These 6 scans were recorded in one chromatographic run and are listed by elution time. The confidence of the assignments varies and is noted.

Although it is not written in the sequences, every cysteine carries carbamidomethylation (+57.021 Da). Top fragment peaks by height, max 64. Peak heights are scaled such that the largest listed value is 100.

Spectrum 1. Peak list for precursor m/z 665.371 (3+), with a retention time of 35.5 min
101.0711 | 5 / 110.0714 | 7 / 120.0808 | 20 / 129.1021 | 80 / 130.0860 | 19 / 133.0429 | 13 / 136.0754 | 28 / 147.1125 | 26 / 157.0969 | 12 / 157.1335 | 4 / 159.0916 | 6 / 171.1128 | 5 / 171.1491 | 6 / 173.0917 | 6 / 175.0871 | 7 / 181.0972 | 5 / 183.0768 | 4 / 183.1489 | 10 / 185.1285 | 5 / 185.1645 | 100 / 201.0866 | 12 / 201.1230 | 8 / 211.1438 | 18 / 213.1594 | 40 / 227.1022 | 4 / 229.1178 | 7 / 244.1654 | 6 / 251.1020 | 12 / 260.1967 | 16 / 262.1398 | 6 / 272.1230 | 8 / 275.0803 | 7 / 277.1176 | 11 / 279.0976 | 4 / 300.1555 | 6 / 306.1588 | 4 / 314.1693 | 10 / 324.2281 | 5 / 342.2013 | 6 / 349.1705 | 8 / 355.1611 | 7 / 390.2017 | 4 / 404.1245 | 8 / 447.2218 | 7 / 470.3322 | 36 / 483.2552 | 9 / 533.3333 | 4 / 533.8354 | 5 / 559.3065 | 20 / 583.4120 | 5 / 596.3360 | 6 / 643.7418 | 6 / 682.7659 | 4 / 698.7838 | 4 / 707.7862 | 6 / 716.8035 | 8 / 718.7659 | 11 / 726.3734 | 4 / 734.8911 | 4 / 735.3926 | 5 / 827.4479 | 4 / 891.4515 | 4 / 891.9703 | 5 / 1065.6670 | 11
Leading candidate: LVEALCNEPE[Methyl]NKIPLIK - 65%; LVEALCNEPENK[Methyl]IPLIK - 25%
Ion assignments (top candidate):
101.0711 | 5 [unknown] / 110.0714 | 7 [unknown] / 120.0808 | 20 [unknown] / 129.1021 | 80 [y1-H2O] / 130.0860 | 19 [y1-NH3] / 133.0429 | 13 [C(cam) immonium] / 136.0754 | 28 [unknown] / 147.1125 | 26 [y1] / 157.0969 | 12 [unknown] / 157.1335 | 4 [unknown] / 159.0916 | 6 [unknown] / 171.1128 | 5 [unknown] / 171.1491 | 6 [unknown] / 173.0917 | 6 [unknown] / 175.0871 | 7 [unknown] / 181.0972 | 5 [unknown] / 183.0768 | 4 [unknown] / 183.1489 | 10 [unknown] / 185.1285 | 5 [unknown] / 185.1645 | 100 [a2] / 201.0866 | 12 [unknown] / 201.1230 | 8 [unknown] / 211.1438 | 18 [unknown] / 213.1594 | 40 [b2] / 227.1022 | 4 [unknown] / 229.1178 | 7 [unknown] / 244.1654 | 6 [unknown] / 251.1020 | 12 [unknown] / 260.1967 | 16 [y2] / 262.1398 | 6 [unknown] / 272.1230 | 8 [unknown] / 275.0803 | 7 [unknown] / 277.1176 | 11 [unknown] / 279.0976 | 4 [unknown] / 300.1555 | 6 [internal VEA] / 306.1588 | 4 [unknown] / 314.1693 | 10 [internal EAL] / 324.2281 | 5 [internal IPL] / 342.2013 | 6 [b3] / 349.1705 | 8 [unknown] / 355.1611 | 7 [internal PE[Methyl]N] / 390.2017 | 4 [unknown] / 404.1245 | 8 [internal CNE] / 447.2218 | 7 [unknown] / 470.3322 | 36 [y4] / 483.2552 | 9 [internal PE[Methyl]NK] / 533.3333 | 4 [y9++] / 533.8354 | 5 [y9++ 13C] / 559.3065 | 20 [unknown] / 583.4120 | 5 [y5] / 596.3360 | 6 [internal PE[Methyl]NKI] / 643.7418 | 6 [unknown] / 682.7659 | 4 [unknown] / 698.7838 | 4 [unknown] / 707.7862 | 6 [unknown] / 716.8035 | 8 [unknown] / 718.7659 | 11 [unknown] / 726.3734 | 4 [y12-NH3++] / 734.8911 | 4 [y12++] / 735.3926 | 5 [y12++ 13C] / 827.4479 | 4 [unknown] / 891.4515 | 4 [unknown] / 891.9703 | 5 [unknown] / 1065.6670 | 11 [y9]

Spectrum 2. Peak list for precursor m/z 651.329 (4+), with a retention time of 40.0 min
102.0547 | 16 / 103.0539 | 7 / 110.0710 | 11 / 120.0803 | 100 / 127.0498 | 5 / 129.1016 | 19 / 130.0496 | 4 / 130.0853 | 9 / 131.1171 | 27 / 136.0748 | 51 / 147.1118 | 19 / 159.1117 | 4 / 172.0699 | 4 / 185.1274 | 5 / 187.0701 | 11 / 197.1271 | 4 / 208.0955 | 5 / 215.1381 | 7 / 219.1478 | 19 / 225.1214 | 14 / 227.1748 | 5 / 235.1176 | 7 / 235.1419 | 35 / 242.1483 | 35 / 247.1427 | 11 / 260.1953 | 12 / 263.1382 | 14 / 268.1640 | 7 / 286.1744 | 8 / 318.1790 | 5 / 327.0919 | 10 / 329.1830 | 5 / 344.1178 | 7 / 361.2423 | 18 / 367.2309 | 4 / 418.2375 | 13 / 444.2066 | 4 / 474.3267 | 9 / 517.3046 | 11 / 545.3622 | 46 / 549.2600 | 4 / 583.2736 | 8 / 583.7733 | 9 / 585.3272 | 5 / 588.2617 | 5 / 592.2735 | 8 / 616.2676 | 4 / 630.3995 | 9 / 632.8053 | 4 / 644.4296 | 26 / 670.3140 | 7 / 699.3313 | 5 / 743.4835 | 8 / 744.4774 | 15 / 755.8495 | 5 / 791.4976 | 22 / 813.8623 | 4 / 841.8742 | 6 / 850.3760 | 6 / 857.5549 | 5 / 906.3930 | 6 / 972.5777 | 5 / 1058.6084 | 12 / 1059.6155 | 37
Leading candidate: no peptide assigned

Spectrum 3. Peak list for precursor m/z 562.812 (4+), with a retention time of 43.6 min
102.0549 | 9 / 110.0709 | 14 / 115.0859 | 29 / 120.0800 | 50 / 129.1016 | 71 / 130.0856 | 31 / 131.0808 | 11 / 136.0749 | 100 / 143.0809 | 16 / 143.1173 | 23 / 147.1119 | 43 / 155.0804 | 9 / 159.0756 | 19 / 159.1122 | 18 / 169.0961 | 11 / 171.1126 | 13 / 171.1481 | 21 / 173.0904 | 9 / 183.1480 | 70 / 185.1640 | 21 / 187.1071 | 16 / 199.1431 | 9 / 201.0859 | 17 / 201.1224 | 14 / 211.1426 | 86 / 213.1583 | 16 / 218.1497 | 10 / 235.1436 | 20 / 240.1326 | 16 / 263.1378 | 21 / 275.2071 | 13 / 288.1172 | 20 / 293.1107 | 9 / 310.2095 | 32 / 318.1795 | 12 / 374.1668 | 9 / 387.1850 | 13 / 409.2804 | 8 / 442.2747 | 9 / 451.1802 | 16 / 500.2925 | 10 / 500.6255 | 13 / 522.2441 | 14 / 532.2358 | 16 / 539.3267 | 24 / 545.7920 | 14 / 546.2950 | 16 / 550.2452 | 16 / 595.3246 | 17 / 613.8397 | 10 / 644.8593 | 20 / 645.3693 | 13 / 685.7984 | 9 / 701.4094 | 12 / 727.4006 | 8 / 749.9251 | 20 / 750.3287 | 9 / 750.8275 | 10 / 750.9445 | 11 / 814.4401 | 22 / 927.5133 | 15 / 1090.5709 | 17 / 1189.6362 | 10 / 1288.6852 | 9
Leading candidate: not identified

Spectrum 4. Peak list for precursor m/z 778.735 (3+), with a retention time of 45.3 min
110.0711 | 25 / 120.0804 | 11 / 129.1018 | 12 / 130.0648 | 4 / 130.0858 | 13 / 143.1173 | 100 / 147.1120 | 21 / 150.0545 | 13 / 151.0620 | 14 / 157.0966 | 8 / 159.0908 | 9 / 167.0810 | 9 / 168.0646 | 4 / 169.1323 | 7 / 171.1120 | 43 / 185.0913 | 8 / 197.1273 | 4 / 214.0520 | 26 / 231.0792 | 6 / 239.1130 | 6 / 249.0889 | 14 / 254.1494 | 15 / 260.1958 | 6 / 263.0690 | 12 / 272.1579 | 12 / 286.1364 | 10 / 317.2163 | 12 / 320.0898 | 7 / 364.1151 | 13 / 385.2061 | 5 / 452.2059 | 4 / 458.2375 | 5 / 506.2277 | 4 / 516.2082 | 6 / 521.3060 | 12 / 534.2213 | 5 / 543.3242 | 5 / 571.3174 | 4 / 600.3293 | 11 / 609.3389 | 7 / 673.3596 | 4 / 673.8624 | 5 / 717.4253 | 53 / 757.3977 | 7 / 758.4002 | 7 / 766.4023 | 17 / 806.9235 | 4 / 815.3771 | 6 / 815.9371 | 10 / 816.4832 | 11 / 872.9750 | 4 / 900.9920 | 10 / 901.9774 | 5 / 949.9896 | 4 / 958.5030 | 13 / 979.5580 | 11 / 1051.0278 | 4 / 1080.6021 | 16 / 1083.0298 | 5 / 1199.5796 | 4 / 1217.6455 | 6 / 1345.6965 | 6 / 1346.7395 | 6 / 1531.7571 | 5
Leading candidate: TGIWSGIDASQSPSNVWSSILK selected as M+1 - 75%
Ion assignments:
110.0711 | 25 [unknown] / 120.0804 | 11 [unknown] / 129.1018 | 12 [y1-H2O] / 130.0648 | 4 [unknown] / 130.0858 | 13 [y1-NH3] / 143.1173 | 100 [unknown] / 147.1120 | 21 [y1] / 150.0545 | 13 [unknown] / 151.0620 | 14 [unknown] / 157.0966 | 8 [unknown] / 159.0908 | 9 [W immonium] / 167.0810 | 9 [unknown] / 168.0646 | 4 [unknown] / 169.1323 | 7 [unknown] / 171.1120 | 43 [unknown] / 185.0913 | 8 [unknown] / 197.1273 | 4 [unknown] / 214.0520 | 26 [unknown] / 231.0792 | 6 [unknown] / 239.1130 | 6 [unknown] / 249.0889 | 14 [unknown] / 254.1494 | 15 [b3-H2O] / 260.1958 | 6 [y2] / 263.0690 | 12 [unknown] / 272.1579 | 12 [b3] / 286.1364 | 10 [unknown] / 317.2163 | 12 [unknown] / 320.0898 | 7 [unknown] / 364.1151 | 13 [unknown] / 385.2061 | 5 [unknown] / 452.2059 | 4 [unknown] / 458.2375 | 5 [b4] / 506.2277 | 4 [unknown] / 516.2082 | 6 [unknown] / 521.3060 | 12 [unknown] / 534.2213 | 5 [unknown] / 543.3242 | 5 [unknown] / 571.3174 | 4 [unknown] / 600.3293 | 11 [y11-H2O++] / 609.3389 | 7 [unknown] / 673.3596 | 4 [y12++] / 673.8624 | 5 [y12++ 13C] / 717.4253 | 53 [unknown] / 757.3977 | 7 [unknown] / 758.4002 | 7 [unknown] / 766.4023 | 17 [unknown] / 806.9235 | 4 [unknown] / 815.3771 | 6 [unknown] / 815.9371 | 10 [unknown] / 816.4832 | 11 [unknown] / 872.9750 | 4 [unknown] / 900.9920 | 10 [unknown] / 901.9774 | 5 [unknown] / 949.9896 | 4 [unknown] / 958.5030 | 13 [unknown] / 979.5580 | 11 [unknown] / 1051.0278 | 4 [unknown] / 1080.6021 | 16 [unknown] / 1083.0298 | 5 [unknown] / 1199.5796 | 4 [unknown] / 1217.6455 | 6 [y11] / 1345.6965 | 6 [y12] / 1346.7395 | 6 [unknown] / 1531.7571 | 5 [unknown]

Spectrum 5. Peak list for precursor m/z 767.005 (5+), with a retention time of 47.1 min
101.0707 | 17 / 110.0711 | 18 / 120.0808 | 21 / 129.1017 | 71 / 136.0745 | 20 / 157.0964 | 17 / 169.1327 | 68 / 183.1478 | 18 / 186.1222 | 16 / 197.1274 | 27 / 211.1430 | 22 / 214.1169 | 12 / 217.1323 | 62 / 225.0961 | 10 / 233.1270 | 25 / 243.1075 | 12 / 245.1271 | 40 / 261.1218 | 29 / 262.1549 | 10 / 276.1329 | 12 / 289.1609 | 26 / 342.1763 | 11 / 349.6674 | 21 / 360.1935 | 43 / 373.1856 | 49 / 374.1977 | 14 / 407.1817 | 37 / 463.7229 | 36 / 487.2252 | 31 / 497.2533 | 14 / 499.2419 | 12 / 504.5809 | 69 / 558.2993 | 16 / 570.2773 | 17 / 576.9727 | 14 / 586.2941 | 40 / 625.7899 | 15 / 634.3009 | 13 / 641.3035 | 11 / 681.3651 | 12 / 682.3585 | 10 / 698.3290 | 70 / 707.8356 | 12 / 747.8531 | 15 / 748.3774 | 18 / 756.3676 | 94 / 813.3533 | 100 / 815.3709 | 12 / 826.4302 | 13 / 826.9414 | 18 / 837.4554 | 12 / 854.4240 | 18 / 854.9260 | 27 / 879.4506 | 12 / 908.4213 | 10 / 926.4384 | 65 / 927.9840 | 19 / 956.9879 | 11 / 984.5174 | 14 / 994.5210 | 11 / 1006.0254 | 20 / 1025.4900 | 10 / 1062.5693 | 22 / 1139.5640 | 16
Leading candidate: unknown

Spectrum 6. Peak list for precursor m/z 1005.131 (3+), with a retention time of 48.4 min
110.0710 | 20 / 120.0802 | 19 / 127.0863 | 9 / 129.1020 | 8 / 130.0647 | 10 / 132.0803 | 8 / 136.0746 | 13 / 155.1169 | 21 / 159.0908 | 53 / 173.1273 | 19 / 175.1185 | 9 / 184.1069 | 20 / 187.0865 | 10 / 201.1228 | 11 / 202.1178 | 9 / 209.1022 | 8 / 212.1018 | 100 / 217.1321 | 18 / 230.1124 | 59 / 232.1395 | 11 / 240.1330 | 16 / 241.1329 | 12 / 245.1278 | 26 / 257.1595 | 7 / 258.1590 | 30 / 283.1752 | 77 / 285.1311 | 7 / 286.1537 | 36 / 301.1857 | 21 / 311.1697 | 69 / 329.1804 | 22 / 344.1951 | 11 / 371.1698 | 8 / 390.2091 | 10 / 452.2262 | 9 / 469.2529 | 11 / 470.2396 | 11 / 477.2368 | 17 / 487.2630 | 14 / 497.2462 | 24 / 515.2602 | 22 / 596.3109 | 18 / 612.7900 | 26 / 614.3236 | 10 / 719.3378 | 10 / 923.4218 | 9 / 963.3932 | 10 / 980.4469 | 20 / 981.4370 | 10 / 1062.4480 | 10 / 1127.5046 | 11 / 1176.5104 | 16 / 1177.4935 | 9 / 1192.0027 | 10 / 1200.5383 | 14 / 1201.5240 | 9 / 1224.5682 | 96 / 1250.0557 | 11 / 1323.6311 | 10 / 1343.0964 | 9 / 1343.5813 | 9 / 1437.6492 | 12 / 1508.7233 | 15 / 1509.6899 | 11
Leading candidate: unassigned

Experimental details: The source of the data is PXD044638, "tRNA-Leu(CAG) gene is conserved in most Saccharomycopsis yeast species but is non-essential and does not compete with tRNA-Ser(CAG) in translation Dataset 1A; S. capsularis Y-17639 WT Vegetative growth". The sample was sourced from Saccharomycopsis capsularis. Sample conditions: strain: NRRL Y-17639; genotype: wild type; material: cells; medium: YPD agar; time: vegetative growth, 3 days. The enzyme used for digestion was trypsin. Run on Q Exactive, fragmented with HCD.